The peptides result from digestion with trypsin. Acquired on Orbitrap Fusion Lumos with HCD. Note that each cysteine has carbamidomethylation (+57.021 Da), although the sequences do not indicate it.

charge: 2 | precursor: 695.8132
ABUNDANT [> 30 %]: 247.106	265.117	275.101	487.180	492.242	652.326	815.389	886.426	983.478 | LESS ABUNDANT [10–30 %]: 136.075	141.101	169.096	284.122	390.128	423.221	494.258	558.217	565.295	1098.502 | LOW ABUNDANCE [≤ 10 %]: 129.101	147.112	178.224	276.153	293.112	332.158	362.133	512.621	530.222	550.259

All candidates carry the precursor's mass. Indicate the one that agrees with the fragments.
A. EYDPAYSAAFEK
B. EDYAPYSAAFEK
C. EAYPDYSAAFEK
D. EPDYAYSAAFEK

Option A: EYDPAYSAAFEK.

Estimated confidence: 0.99
Annotation: y1 = 147.112, y2 = 276.153, y3 = 423.221, y4 = 494.258, y5 = 565.295, y6 = 652.326, y7 = 815.389, y8 = 886.426, y9 = 983.478, y9++ = 492.242, y10 = 1098.502, b2 = 293.112, y1-H2O = 129.101, b2-H2O = 275.101, b3-H2O = 390.128, b4-H2O = 487.180, b5-H2O = 558.217, a2 = 265.117, internal-PA-CO = 141.101, internal-PA = 169.096, internal-DPA = 284.122, internal-PAY = 332.158, immonium Y = 136.075